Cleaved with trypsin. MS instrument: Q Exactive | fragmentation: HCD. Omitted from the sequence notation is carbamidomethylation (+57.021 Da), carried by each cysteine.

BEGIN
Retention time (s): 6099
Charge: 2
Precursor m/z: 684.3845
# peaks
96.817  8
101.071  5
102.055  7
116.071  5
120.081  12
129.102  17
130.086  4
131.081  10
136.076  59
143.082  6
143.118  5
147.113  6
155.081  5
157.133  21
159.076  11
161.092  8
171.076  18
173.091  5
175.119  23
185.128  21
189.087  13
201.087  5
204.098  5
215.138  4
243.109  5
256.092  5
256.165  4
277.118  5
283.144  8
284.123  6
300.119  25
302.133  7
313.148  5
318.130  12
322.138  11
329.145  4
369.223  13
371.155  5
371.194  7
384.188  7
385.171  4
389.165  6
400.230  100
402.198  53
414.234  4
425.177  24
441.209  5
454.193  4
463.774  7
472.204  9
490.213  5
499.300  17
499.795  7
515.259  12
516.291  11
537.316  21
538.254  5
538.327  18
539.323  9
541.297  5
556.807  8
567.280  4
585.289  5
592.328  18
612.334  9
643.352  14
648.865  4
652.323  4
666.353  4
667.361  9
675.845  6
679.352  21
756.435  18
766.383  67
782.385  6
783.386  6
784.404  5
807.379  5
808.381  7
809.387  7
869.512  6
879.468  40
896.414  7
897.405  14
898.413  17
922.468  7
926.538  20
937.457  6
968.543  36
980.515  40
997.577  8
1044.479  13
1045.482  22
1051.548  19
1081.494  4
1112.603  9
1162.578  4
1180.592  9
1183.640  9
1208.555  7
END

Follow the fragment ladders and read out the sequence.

The precursor m/z of 684.3845 at charge 2+ translates to a neutral mass of 1366.754 Da.

Series: y; read from: C-terminus; start: water plus a proton (19.018):
y1 175.119: +156.101 = R
y3 400.230: +225.111 = a gap that fits P + Q (order open)
y4 515.259: +115.029 = D
y5 643.352: +128.093 = K
y6 756.435: +113.083 = L/I
y7 869.512: +113.077 = L/I
y8 926.538: +57.026 = G
y9 997.577: +71.039 = A
y10 1112.603: +115.026 = D
y11 1183.640: +71.037 = A
Last y ion to whole peptide (MH+): 184.12 = a gap that fits A + L/I (order open)

Start at 1.007 (a proton) and follow the b series from the N-terminus:
b2 185.128: +184.121 = a gap that fits A + L/I (order open)
b3 256.165: +71.037 = A
b4 371.194: +115.029 = D
b? 612.334: +241.140 = a gap that fits L/I + Q (order open)
b? 968.543: +356.209 = a stretch that the mass alone does not identify
From the final b ion to the whole peptide (MH+ minus water): 381.21 = a stretch that the mass alone does not identify

Result: [gap 184.121]ADAGLLKD[gap 225.111]R, incomplete where a mass is shown. L = Leu or Ile.

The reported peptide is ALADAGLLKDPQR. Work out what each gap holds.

AL accounts for the 184.121 gap (calc. 184.121).
PQ accounts for the 225.111 gap (calc. 225.111).
Whole peptide: calculated 1366.757 Da, measured 1366.754.

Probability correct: 99%
Identified fragments:
imm. Q: 101.071
a2: 157.133
y1: 175.119
b2: 185.128
b3: 256.165
b4: 371.194
y3: 400.230
y8 2+: 463.774
y4: 515.259
y10 2+: 556.807
y11 2+: 592.328
b7: 612.334
y5: 643.352
y12 2+: 648.865
y6: 756.435
y7: 869.512
y8: 926.538
b10: 968.543
y9: 997.577
y10: 1112.603
y11: 1183.640
Probable second peptide in the scan: STEATLSYNNLR (2+, m/z 684.84): b2 189.087, b3 318.130, b4 389.165, b5 490.213, y4 516.291, y5 679.352, y6 766.383, y7 879.468, y8 980.515, y9 1051.548, y10 1180.592